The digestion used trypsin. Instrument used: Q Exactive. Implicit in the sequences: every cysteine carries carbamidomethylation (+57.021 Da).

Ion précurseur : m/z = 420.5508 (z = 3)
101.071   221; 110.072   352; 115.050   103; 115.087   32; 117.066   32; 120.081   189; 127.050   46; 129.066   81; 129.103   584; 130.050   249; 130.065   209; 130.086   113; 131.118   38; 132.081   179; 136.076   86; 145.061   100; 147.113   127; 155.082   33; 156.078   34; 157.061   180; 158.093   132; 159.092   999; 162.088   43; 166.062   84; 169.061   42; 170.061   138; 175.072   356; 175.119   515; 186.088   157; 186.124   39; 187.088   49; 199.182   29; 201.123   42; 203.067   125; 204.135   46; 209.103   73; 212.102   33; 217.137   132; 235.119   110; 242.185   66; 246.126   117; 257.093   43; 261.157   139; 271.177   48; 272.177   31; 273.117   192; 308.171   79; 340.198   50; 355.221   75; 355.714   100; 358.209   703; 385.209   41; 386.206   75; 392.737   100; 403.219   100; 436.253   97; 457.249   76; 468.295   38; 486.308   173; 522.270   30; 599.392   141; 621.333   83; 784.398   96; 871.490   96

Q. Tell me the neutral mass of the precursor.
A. Subtract 1.00728 from the m/z and multiply the result by 3: 1258.631 Da.

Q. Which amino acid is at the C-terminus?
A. That is lysine (K).

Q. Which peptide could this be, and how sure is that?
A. {"DSWSGQIKPGGK": "99%"}

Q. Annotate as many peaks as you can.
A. 159.092 imm W | 358.209 y4 | 129.103 y1-H2O | 175.072 a2 | 101.071 imm Q | 486.308 y5 | 599.392 y6 | 261.157 y3 | 147.113 y1 | 203.067 b2 | 130.086 y1-NH3 | 355.714 y7-NH3^2+ | 392.737 y8^2+ | 436.253 y9^2+ | 871.490 y9 | 386.206 int(SGQI) | 340.198 y4-H2O | 204.135 y2 | 186.124 y2-H2O | 212.102 int(PGG)

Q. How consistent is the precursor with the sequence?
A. Taking 420.5508 as the calculated m/z, the error equals 0.0 ppm.

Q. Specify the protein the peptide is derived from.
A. Vacuolar aspartyl aminopeptidase Lap4 (NCU04192, Q1K7D9), residues 96 to 107.

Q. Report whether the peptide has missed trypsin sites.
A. No site was missed.